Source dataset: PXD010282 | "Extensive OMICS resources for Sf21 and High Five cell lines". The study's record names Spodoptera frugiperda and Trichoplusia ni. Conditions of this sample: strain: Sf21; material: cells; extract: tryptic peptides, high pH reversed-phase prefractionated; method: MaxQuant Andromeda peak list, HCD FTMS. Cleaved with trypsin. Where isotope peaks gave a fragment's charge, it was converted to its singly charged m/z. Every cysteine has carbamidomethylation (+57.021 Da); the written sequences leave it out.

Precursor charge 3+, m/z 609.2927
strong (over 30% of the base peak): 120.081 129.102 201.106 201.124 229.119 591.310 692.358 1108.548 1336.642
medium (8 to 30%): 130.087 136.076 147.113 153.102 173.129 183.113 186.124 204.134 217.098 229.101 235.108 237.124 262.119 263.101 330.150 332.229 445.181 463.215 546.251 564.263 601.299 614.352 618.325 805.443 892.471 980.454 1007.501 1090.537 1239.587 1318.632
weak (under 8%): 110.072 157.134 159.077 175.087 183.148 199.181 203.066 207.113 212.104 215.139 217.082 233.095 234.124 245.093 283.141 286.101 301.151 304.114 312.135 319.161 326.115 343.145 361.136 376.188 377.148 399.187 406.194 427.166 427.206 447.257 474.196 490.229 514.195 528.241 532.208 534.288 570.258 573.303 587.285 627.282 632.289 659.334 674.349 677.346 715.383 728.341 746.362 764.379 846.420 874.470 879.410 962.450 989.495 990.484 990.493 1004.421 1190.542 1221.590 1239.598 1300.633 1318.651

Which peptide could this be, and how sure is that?
  LDFNPMTDSLTGSDGKK | 98%

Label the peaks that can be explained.
147.11  y1
332.23  y3
447.26  y4
534.29  y5
591.31  y6
692.36  y7
805.44  y8
892.47  y9
1007.50  y10
1108.55  y11
1239.59  y12
1336.64  y13
229.12  b2
376.19  b3
490.23  b4
587.29  b5
129.10  y1-H2O
130.09  y1-NH3
573.30  y6-H2O
674.35  y7-H2O
874.47  y9-H2O
989.50  y10-H2O
990.48  y10-NH3
1090.54  y11-H2O
1221.59  y12-H2O
1318.63  y13-H2O
570.26  b5-NH3
201.12  a2
159.08  internal TG
186.12  internal GK
201.11  internal PM-CO
203.07  internal DS
212.10  internal NP
215.14  internal LT
217.08  internal TD
229.10  internal PM
233.10  internal MT
234.12  internal FN-CO
235.11  internal DF-CO
262.12  internal FN
263.10  internal DF
286.10  internal TDS-H2O
301.15  internal DGK
304.11  internal TDS
330.15  internal PMT
343.15  internal NPM
361.14  internal TGSD
377.15  internal DFN
474.20  internal DFNP
532.21  internal PMTDS
120.08  imm. F